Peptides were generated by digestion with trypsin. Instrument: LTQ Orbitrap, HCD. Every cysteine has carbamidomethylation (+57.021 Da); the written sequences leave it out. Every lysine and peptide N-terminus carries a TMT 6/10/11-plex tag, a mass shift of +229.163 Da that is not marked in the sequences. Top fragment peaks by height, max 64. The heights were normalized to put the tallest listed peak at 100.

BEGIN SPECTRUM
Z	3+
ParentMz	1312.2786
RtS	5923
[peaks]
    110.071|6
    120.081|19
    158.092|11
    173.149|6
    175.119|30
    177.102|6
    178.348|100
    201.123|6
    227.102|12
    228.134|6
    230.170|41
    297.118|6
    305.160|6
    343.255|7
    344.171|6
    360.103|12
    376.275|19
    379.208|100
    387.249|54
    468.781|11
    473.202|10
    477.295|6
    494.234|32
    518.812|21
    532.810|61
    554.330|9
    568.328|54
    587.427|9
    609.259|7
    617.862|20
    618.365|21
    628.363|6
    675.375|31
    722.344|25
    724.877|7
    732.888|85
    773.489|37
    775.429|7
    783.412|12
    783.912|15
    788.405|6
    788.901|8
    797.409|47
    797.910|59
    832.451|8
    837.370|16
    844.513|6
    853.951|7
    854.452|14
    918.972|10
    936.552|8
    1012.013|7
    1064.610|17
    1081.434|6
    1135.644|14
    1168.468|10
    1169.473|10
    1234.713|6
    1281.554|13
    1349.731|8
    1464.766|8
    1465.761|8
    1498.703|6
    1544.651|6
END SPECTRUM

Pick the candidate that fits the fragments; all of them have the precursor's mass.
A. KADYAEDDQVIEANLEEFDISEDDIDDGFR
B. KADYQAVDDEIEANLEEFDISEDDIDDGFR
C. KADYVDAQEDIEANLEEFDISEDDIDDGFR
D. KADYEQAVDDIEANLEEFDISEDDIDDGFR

Result: B, KADYQAVDDEIEANLEEFDISEDDIDDGFR.

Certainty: firm
Ions assigned: 120.08 (immonium F) | 158.09 (y1-NH3) | 175.12 (y1) | 201.12 (IS internal) | 228.13 (NL internal) | 230.17 (tag ion) | 305.16 (y2-NH3) | 360.10 (DDE internal) | 379.21 (y3) | 387.25 (b3^2) | 468.78 (b4^2) | 494.23 (y4) | 532.81 (b5^2) | 568.33 (b6^2) | 587.43 (b1) | 609.26 (y5) | 617.86 (b7^2) | 618.37 (b7^2 iso1) | 675.38 (b8^2) | 722.34 (y6) | 732.89 (b9^2) | 773.49 (b3) | 788.41 (b10-H2O^2) | 788.90 (b10-NH3^2) | 797.41 (b10^2) | 797.91 (b10^2 iso1) | 837.37 (y7) | 853.95 (b11^2) | 936.55 (b4) | 1064.61 (b5) | 1081.43 (y9) | 1135.64 (b6) | 1168.47 (y10) | 1169.47 (y10 iso1) | 1234.71 (b7) | 1281.55 (y11) | 1349.73 (b8) | 1464.77 (b9) | 1465.76 (b9 iso1)